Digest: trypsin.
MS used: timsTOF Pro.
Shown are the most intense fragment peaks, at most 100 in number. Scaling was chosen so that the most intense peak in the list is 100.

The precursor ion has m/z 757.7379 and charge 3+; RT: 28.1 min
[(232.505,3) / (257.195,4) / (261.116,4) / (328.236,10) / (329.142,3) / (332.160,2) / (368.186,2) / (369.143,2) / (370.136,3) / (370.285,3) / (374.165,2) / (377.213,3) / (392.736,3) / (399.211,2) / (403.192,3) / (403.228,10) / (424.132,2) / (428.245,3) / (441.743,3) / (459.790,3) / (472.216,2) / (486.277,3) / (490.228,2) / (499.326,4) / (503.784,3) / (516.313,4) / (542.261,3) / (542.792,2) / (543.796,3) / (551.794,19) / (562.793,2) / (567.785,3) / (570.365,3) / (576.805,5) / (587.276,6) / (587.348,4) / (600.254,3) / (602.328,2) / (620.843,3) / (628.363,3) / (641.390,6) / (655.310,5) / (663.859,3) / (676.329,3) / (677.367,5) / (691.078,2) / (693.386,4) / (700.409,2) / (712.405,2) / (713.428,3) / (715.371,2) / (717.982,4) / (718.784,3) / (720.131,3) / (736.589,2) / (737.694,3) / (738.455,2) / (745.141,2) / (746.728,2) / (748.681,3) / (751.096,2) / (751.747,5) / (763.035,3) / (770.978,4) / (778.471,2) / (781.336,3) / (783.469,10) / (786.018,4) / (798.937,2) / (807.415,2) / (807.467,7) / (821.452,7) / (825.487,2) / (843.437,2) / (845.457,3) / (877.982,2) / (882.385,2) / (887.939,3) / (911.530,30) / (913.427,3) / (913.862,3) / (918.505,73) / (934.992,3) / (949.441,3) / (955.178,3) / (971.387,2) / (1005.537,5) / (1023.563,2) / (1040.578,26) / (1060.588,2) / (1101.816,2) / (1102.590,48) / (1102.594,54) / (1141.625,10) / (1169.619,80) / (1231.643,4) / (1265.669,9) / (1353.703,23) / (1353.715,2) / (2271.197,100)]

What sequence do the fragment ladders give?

Neutral mass 2270.192 Da (precursor m/z 757.7379, 3+).

y-ion series, C-terminus onward, starting at 19.018 (water plus a proton):
y ion 403.228: +384.210 = an unread stretch
y ion 516.313: +113.085 = L/I
y ion 587.348: +71.035 = A
y ion 821.452: +234.104 = a mass that would fit A + Y, or F + S, or H + P
y ion 918.505: +97.053 = P
y ion 1005.537: +87.032 = S
y ion 1102.590: +97.053 = P
y ion 1231.643: +129.053 = E
Taking the last y ion from MH+ leaves 1039.56 = an unread stretch

b ladder as read from the N-terminus, with a proton (1.007) as the base:
b2 257.195: +256.188 = tentatively K + K
b3 370.285: +113.090 = L/I
b4 499.326: +129.041 = E
b5 570.365: +71.039 = A
b6 641.390: +71.025 = A
b8 783.469: +142.079 = tentatively A + A
b9 911.530: +128.061 = Q
b10 1040.578: +129.048 = E
b11 1169.619: +129.041 = E
b13 1353.703: +184.084 = a mass that would fit P + S

Together the steps give [256.188]LEAA[142.079]QEEPSP[234.104]AL[384.210], with each open stretch written as its mass. L stands for leucine or isoleucine, which have the same mass.

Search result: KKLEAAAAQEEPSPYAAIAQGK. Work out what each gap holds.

256.188 Da is KK, whose residues add up to 256.190.
142.079 Da is AA, whose residues add up to 142.074.
234.104 Da is YA, whose residues add up to 234.100.
384.210 Da is AQGK, whose residues add up to 384.212.
Whole peptide: calculated 2270.191 Da, measured 2270.192.

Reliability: 99%
Peak annotations:
m/z 403.228: y4
m/z 516.313: y5
m/z 587.348: y6
m/z 821.452: y8
m/z 918.505: y9
m/z 1005.537: y10
m/z 1102.590: y11
m/z 551.794: y11^2
m/z 1231.643: y12
m/z 257.195: b2
m/z 370.285: b3
m/z 499.326: b4
m/z 570.365: b5
m/z 641.390: b6
m/z 783.469: b8
m/z 911.530: b9
m/z 1040.578: b10
m/z 1169.619: b11
m/z 1353.703: b13
m/z 677.367: b13^2
m/z 807.415: b15^2
m/z 934.992: b18^2
m/z 542.792: y11-H2O^2
m/z 1023.563: b10-NH3
m/z 576.805: b11-NH3^2
m/z 1141.625: a11
m/z 751.747: precursor-H2O^3
m/z 2271.197: precursor
m/z 332.160: internal PYA